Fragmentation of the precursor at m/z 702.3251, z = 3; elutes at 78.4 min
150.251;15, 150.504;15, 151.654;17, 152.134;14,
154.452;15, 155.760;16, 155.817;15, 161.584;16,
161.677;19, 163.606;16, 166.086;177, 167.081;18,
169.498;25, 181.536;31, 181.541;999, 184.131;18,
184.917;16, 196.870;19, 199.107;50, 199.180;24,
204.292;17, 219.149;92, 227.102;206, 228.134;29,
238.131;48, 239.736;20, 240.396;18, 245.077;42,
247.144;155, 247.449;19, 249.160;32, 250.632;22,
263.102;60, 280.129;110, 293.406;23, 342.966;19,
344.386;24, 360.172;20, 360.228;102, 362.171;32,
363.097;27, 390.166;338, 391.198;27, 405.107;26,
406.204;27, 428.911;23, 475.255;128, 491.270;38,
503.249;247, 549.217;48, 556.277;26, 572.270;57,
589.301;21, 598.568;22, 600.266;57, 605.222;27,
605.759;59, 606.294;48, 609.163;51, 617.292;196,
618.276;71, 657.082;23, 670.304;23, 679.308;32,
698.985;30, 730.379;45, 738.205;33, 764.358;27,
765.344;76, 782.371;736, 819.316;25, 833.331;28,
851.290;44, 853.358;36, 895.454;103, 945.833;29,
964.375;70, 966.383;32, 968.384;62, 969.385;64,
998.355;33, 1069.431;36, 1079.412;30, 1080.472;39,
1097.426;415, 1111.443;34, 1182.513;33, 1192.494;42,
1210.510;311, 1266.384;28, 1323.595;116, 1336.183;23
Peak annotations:
166.09 y1 +F
280.13 y2 +N
556.28 y4 +YL
782.37 y6 +PE
895.45 y7 +I
247.14 b2 +VF
360.23 b3 +I
491.27 b4 +M
606.29 b5 +D
853.36 b7 +SC[Carbamidomethyl]
968.38 b8 +D
1097.43 b9 +E
1210.51 b10 +L
1323.60 b11 +I
263.10 y2-NH3
764.36 y6-H2O
765.34 y6-NH3
1079.41 b9-H2O
1192.49 b10-H2O
219.15 a2
1069.43 a9
1182.51 a10
199.11 PE-CO internal
227.10 PE internal
228.13 LN internal
245.08 DE internal
363.10 DSC[Carbamidomethyl] internal
390.17 PEY internal
391.20 YLN internal
405.11 C[Carbamidomethyl]DE internal
503.25 IPEY internal
617.29 PEYLN internal
969.39 b8+i
Best candidate: VFIMDSC[Carbamidomethyl]DELIPEYLNF
How sure: firm
PTMs: carbamidomethylation on C7
Calculated monoisotopic mass: 2103.9533 Da
Matched intensity: 60%
Neutral mass: 2103.953 Da
Specificity: one end was not made by the enzyme

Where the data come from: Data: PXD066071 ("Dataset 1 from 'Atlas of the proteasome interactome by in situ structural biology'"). The sample derives from Homo sapiens. Cells crosslinked with SDA and UV, streptavidin pull-down, TEV elution, digestion; peptides fractionated by size exclusion (Superdex 30) then SCX; Orbitrap Eclipse, BoxCar acquisition, optional FAIMS. Conditions of this sample: treatment: in situ SDA crosslinking with UV; fraction: SEC fraction 6. Digestion was done with trypsin. Instrument of acquisition: Orbitrap Eclipse.